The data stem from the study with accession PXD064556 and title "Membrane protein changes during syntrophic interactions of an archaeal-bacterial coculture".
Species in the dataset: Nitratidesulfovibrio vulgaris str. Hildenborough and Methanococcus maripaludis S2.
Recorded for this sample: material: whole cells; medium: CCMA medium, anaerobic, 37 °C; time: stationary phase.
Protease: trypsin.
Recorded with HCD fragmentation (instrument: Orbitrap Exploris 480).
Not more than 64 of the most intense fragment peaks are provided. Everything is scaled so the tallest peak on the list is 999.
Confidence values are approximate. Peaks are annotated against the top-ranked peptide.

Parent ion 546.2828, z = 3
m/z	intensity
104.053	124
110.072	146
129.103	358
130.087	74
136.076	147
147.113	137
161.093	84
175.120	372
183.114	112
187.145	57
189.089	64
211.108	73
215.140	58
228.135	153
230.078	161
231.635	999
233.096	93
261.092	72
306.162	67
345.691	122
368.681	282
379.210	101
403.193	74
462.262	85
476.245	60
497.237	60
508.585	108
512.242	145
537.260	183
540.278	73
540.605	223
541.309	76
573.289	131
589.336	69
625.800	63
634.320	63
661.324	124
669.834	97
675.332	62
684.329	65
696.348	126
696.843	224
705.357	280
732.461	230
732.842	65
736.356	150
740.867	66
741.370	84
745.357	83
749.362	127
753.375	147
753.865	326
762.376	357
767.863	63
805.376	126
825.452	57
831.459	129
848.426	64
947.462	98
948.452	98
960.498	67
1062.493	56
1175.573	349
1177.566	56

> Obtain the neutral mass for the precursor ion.
The calculation (m/z − 1.00728) × 3 returns 1635.827 Da.

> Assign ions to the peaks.
231.635 = y3++, 175.120 = y1+, 762.376 = y12++, 1175.573 = b10+, 753.865 = y12-NH3++, 705.357 = y11++, 696.843 = y11-NH3++, 540.605 = p-NH3+++, 228.135 = b2+, 753.375 = y12-H2O++, 136.076 = immonium Y, 696.348 = y11-H2O++, 104.053 = immonium M, 661.324 = y10-NH3++, 345.691 = y5++, 508.585 = y12+++, 947.462 = b8+, 948.452 = y7+, 669.834 = y10++, 462.262 = y3+, 540.278 = p-H2O+++, 211.108 = b2-NH3+, 625.800 = y9-NH3++, 634.320 = y9++

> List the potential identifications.
LNAAYREEIDMRR
ID confidence: 99%